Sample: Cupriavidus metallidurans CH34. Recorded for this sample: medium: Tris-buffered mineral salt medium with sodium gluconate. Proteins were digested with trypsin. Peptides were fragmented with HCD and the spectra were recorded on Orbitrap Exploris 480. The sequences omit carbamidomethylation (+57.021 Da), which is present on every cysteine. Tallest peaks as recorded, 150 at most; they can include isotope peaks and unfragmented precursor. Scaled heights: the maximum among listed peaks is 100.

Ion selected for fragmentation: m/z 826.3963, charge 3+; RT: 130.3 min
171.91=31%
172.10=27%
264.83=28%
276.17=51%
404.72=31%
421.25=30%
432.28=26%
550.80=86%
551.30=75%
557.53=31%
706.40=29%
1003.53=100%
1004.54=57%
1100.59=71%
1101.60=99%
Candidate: QLSLYNQDDDANPPAEWVVFR, tentative
Labelled peaks:
y(3): 421.25
y(9)^2: 550.80
y(9)^2 iso1: 551.30
y(5): 706.40
y(8): 1003.53
y(8) iso1: 1004.54
y(9): 1100.59